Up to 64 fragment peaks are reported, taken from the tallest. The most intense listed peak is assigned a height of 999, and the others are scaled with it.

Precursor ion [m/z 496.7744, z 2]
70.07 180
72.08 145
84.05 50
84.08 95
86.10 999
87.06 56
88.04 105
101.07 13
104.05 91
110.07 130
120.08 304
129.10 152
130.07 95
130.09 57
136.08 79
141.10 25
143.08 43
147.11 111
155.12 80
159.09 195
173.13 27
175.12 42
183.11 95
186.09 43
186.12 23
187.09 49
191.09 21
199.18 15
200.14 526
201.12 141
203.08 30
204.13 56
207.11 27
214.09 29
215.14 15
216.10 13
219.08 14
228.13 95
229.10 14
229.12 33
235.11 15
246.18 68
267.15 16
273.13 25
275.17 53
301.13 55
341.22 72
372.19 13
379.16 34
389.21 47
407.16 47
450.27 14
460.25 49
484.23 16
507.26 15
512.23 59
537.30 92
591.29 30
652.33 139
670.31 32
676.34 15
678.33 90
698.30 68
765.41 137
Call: NLIDSGFVK
Probability correct: 99%
Modifications: none
Molecular formula: C45H73N11O14
Bonds covered: 6 of 8
Precursor neutral mass: 991.534 Da
Residues the ladder does not order: N1-L2, G6-F7
Peak labels:
70.07 180 ?
72.08 145 imm(V)
84.05 50 ?
84.08 95 imm(K-NH3)
86.10 999 imm(L/I)
87.06 56 a1
88.04 105 imm(D)
101.07 13 ?
104.05 91 ?
110.07 130 ?
120.08 304 imm(F)
129.10 152 y1-H2O
130.07 95 ?
130.09 57 y1-NH3
136.08 79 ?
141.10 25 ?
143.08 43 ?
147.11 111 y1
155.12 80 ?
159.09 195 ?
173.13 27 ?
175.12 42 ?
183.11 95 ?
186.09 43 ?
186.12 23 ?
187.09 49 ?
191.09 21 ?
199.18 15 ?
200.14 526 a2
201.12 141 int(ID-CO)
203.08 30 ?
204.13 56 ?
207.11 27 ?
214.09 29 ?
215.14 15 ?
216.10 13 ?
219.08 14 ?
228.13 95 b2
229.10 14 ?
229.12 33 int(ID)
235.11 15 ?
246.18 68 y2
267.15 16 ?
273.13 25 ?
275.17 53 ?
301.13 55 ?
341.22 72 b3
372.19 13 ?
379.16 34 ?
389.21 47 ?
407.16 47 int(DSGF)
450.27 14 y4
460.25 49 ?
484.23 16 ?
507.26 15 ?
512.23 59 ?
537.30 92 y5
591.29 30 ?
652.33 139 y6
670.31 32 ?
676.34 15 ?
678.33 90 ?
698.30 68 ?
765.41 137 y7

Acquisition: The proteins were cleaved with trypsin. Instrument of acquisition: Q Exactive.